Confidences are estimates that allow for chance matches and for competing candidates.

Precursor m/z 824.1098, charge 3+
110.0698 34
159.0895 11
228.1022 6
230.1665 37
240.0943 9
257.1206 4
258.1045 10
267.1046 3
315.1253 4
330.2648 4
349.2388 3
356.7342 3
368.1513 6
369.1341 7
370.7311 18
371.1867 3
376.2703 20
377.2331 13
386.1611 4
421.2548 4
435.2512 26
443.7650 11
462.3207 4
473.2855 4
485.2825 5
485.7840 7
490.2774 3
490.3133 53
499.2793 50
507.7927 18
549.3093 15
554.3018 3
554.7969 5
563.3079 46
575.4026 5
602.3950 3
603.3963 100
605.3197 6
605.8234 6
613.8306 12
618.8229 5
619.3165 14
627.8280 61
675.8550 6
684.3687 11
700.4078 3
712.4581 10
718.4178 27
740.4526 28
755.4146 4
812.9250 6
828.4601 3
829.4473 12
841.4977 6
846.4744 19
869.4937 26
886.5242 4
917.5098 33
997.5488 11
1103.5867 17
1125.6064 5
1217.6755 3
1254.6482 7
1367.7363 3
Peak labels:
376.2703	y1
718.4178	y4
846.4744	y5
917.5098	y6
1103.5867	y7
377.2331	b1
490.3133	b2
603.3963	b3
740.4526	b4
370.7311	b4^2
869.4937	b5
435.2512	b5^2
997.5488	b6
499.2793	b6^2
1125.6064	b7
563.3079	b7^2
1254.6482	b8
627.8280	b8^2
1367.7363	b9
684.3687	b9^2
812.9250	b11^2
473.2855	y2-17
700.4078	y4-18
828.4601	y5-18
829.4473	y5-17
490.2774	b6-18^2
554.3018	b7-18^2
554.7969	b7-17^2
618.8229	b8-18^2
619.3165	b8-17^2
675.8550	b9-17^2
349.2388	a1
462.3207	a2
575.4026	a3
712.4581	a4
841.4977	a5
240.0943	EQ-18 internal
257.1206	QQ internal
258.1045	EQ internal
267.1046	HE internal
315.1253	AQD internal
368.1513	EQQ-18 internal
371.1867	QEL internal
386.1611	EQQ internal
110.0698	imm(H)
159.0895	imm(W)
230.1665	whole tag
Putative IDs:
1. (+229.16)-FLLHEQQELWAQDLNK(+229.16)	0.99
Calculated mass: 2469.3422 Da
Mass error: -14.0 ppm
Matched intensity: 87%
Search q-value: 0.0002
Taxon: Mus musculus
Precursor neutral mass: 2469.308 Da
Order taken from the database: D13-N15

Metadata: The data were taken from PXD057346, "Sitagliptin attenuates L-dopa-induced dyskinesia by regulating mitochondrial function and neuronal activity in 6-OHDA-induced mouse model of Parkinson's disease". In terms of species, the sample is from Mus musculus. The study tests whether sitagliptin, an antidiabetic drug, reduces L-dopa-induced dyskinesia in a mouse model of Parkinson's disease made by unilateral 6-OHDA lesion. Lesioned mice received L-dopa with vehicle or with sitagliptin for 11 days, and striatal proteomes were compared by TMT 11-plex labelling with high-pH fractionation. Experimental condition: run type: fraction series; material: striatum; mixed conditions: vehicle + L-dopa and sitagliptin + L-dopa; fraction: fraction 09. Proteolytic enzyme: trypsin. Run on Orbitrap Exploris 240, fragmented with HCD.